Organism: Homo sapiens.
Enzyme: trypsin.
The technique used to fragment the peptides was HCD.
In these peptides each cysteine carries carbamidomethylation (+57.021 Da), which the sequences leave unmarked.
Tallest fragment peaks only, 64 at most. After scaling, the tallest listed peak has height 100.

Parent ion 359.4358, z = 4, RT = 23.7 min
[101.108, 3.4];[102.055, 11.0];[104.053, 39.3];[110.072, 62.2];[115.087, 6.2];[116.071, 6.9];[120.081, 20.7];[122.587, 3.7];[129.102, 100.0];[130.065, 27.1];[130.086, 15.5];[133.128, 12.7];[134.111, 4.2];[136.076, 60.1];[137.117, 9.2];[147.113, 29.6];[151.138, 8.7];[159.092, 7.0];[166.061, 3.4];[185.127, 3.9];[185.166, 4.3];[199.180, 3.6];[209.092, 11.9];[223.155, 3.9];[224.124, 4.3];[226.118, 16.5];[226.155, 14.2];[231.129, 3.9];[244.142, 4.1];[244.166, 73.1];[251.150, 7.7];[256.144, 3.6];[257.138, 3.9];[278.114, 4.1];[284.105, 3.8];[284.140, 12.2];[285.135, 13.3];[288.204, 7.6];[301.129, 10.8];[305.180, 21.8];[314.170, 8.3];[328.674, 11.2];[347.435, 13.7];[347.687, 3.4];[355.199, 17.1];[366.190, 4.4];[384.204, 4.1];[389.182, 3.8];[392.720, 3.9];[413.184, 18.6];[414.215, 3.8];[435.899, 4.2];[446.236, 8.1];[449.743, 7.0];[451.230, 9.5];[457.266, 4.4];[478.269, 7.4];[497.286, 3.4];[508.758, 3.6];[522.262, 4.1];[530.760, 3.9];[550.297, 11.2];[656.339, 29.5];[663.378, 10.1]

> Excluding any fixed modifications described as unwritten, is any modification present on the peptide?
Modifications to report: none.

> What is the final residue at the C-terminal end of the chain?
Lysine [K].

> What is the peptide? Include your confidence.
MKNYNKPWEPK
Match confidence: 99%

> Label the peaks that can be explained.
m/z 147.113: y1
m/z 244.166: y2
m/z 122.587: y2(2+)
m/z 656.339: y5
m/z 328.674: y5(2+)
m/z 392.720: y6(2+)
m/z 449.743: y7(2+)
m/z 129.102: y1-H2O
m/z 130.086: y1-NH3
m/z 226.155: y2-H2O
m/z 355.199: y3-H2O
m/z 384.204: y6-NH3(2+)
m/z 413.184: int(PWE)
m/z 101.108: Imm-K
m/z 102.055: Imm-E
m/z 104.053: Imm-M
m/z 136.076: Imm-Y
m/z 159.092: Imm-W

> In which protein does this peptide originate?
ATP synthase F(0) complex subunit 8 (MT-ATP8, P03928), residues 44 to 54.

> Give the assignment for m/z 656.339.
m/z 656.339 corresponds to y5, i.e. the last 5 residues (PWEPK), charge 1+.

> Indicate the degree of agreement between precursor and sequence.
theoretical_mz=359.4354; error=+1.1 ppm.